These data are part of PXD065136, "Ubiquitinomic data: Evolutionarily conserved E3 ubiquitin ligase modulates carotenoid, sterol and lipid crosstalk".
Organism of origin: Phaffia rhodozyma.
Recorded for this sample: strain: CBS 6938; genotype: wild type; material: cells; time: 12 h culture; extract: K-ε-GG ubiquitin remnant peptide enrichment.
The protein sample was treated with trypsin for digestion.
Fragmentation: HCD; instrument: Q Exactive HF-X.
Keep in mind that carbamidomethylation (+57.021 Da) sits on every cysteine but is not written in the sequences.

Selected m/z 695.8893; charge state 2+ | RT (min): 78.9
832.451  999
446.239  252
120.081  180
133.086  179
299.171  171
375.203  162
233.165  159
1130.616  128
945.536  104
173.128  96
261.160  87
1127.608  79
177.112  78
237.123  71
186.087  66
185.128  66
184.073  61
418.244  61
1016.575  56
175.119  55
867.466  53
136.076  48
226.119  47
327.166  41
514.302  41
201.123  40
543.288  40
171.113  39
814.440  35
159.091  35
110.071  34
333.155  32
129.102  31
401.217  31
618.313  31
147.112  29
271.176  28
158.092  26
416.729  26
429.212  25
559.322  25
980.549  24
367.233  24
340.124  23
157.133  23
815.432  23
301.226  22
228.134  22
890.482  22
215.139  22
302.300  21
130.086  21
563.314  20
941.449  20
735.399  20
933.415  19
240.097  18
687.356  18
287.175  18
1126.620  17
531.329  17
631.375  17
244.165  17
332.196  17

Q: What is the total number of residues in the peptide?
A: A total of 13 residues.

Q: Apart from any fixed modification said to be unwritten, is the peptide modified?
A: No, none.

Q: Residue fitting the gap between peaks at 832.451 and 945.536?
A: The residue mass of leucine or isoleucine (L/I) is 113.084, which matches the gap of 113.085.

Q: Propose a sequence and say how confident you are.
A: FINALPTASLTSR [99%]

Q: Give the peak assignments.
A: 120.081 imm(F) | 157.133 int AL-CO | 158.092 y1-NH3+ | 173.128 int SL-CO | 175.119 y1+ | 185.128 int AL | 186.087 int NA | 201.123 int SL | 215.139 int LT | 228.134 int IN | 233.165 a2+ | 261.160 b2+ | 299.171 int INA | 375.203 b3+ | 416.729 y8++ | 418.244 a4+ | 429.212 b4-NH3+ | 446.239 b4+ | 531.329 a5+ | 559.322 b5+ | 563.314 y5+ | 735.399 y7+ | 814.440 y8-H2O+ | 815.432 y8-NH3+ | 832.451 y8+ | 945.536 y9+ | 1016.575 y10+ | 1130.616 y11+

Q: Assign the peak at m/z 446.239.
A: The ion observed at m/z 446.239 is b4+. It represents the first 4 residues (FINA), charge 1+.

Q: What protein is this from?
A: Cytochrome b-c1 complex subunit Rieske, mitochondrial (A0A0F7SN54), residues 11 to 23.

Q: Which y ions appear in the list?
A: y1, y5, y7, y8, y9, y10 and y11.

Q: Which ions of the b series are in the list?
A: b2, b3, b4 and b5.